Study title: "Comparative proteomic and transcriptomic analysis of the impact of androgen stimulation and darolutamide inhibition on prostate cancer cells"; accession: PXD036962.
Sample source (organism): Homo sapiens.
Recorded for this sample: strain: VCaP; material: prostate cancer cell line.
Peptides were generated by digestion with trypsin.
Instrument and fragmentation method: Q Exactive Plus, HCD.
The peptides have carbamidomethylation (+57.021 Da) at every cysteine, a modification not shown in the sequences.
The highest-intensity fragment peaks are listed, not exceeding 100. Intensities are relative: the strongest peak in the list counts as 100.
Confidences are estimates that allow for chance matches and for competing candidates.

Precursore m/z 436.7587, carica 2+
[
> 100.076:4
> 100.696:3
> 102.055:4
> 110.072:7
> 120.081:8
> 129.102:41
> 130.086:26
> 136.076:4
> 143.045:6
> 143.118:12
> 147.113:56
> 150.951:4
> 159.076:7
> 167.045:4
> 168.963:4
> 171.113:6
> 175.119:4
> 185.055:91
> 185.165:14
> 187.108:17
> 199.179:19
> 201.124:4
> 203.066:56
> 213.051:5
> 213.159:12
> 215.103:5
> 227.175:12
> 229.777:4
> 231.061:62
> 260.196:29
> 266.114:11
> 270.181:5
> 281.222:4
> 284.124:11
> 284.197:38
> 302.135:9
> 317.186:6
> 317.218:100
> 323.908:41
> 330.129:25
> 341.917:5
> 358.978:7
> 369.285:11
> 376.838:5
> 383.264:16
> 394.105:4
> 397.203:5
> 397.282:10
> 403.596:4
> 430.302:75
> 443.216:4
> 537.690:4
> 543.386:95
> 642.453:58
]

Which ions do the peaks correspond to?
147.11 (y1 +K) | 260.20 (y2 +L) | 317.22 (y3 +G) | 430.30 (y4 +I) | 543.39 (y5 +L) | 642.45 (y6 +V) | 231.06 (b2 +DD) | 330.13 (b3 +V) | 443.22 (b4 +L) | 129.10 (y1-H2O) | 130.09 (y1-NH3) | 213.05 (b2-H2O) | 203.07 (a2) | 302.14 (a3) | 143.12 (internal IG-CO) | 171.11 (internal IG) | 185.17 (internal VL-CO) | 187.11 (internal DV-CO) | 199.18 (internal LI-CO) | 213.16 (internal VL) | 215.10 (internal DV) | 227.18 (internal LI) | 284.20 (internal LIG) | 383.26 (internal VLIG) | 397.28 (internal LIGL)

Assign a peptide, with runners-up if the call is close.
{"DDVLIGLK": "98%"}